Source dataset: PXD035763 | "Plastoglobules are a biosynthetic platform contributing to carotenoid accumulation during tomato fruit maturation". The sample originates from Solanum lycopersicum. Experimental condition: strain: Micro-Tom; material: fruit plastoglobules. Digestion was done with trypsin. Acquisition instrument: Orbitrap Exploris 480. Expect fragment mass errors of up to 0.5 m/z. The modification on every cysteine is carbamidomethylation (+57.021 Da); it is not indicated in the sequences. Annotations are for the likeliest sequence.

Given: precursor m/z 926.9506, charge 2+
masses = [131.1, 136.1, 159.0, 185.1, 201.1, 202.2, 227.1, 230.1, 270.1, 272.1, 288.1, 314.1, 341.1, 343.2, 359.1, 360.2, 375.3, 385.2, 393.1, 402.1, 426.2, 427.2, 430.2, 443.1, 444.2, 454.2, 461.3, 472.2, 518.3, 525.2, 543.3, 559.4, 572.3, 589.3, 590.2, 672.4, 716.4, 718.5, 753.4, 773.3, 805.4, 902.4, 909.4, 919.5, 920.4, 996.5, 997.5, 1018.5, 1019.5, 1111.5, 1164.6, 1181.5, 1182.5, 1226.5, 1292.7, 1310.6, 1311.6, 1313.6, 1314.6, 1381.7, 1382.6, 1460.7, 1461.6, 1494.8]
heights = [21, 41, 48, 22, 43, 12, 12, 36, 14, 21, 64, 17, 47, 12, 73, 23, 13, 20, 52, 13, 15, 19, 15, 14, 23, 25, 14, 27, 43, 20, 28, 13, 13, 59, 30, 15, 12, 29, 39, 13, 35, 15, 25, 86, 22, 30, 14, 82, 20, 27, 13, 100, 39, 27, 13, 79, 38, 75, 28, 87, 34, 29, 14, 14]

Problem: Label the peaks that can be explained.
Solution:
  360.2 y(3)
  461.3 y(4)
  518.3 y(5)
  589.3 y(6)
  718.5 y(7)
  805.4 y(8)
  919.5 y(9)
  1018.5 y(10)
  1181.5 y(11)
  1310.6 y(12)
  1381.7 y(13)
  1494.8 y(14)
  159.0 b(2)
  288.1 b(3)
  359.1 b(4)
  472.2 b(5)
  543.3 b(6)
  672.4 b(7)
  343.2 y(3)-NH3
  572.3 y(6)-NH3
  902.4 y(9)-NH3
  1164.6 y(11)-NH3
  1292.7 y(12)-H2O
  270.1 b(3)-H2O
  341.1 b(4)-H2O
  454.2 b(5)-H2O
  525.2 b(6)-H2O
  131.1 a(2)
  444.2 a(5) or y(4)-NH3
  136.1 Y immonium
  590.2 y(6) iso1
  920.4 y(9) iso1
  1019.5 y(10) iso1
  1182.5 y(11) iso1
  1311.6 y(12) iso1
  1382.6 y(13) iso1

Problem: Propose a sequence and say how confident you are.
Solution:
1) SAEALAEYVNSEAGTNVK (99%)

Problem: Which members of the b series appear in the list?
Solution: b2, b3, b4, b5, b6 and b7.

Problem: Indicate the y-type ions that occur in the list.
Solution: y3, y4, y5, y6, y7, y8, y9, y10, y11, y12, y13 and y14.

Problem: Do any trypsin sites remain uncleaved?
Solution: No missed sites.